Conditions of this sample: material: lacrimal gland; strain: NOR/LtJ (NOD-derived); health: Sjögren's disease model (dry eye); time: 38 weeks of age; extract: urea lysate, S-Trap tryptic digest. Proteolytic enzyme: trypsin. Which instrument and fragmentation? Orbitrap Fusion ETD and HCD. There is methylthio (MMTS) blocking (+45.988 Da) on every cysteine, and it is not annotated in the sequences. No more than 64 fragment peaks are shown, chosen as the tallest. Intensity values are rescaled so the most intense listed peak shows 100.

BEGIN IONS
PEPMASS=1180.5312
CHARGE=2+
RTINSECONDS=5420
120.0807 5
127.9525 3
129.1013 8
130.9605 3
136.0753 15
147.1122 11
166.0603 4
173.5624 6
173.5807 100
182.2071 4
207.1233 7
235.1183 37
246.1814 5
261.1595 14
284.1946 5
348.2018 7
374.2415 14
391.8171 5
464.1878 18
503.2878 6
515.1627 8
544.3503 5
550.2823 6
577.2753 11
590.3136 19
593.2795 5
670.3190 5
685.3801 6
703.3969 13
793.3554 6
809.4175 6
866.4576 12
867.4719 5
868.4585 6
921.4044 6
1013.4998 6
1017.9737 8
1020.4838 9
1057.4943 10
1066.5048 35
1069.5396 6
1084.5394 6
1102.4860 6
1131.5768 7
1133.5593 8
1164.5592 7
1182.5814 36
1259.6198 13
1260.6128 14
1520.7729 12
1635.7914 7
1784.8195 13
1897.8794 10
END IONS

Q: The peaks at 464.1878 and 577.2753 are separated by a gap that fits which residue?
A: The match is leucine or isoleucine (L/I): gap 113.0875, residue mass 113.0841.

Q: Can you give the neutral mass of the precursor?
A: With 1.00728 as the proton mass, (m/z − 1.00728) × 2 = 2359.048 Da.

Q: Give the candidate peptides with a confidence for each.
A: NDPHLCDFIETYYLSEQVK (99%)

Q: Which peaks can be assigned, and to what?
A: 590.3136: y5, 464.1878: b4, 136.0753: Y immonium, 374.2415: y3, 1260.6128: y10 13C, 1259.6198: y10, 703.3969: y6, 866.4576: y7, 147.1122: y1, 577.2753: b5, 1057.4943: y17-NH3 2+, 129.1013: y1-H2O, 348.2018: int(PHL), 685.3801: y6-H2O, 503.2878: y4, 246.1814: y2, 120.0807: F immonium

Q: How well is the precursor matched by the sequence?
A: With a calculated m/z of 1180.5323, the error comes to -0.9 ppm.

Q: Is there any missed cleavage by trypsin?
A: The peptide contains none.

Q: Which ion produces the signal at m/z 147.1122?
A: What appears at m/z 147.1122 is y1, namely the last residue (K), charge 1+.

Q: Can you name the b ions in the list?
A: b4 and b5.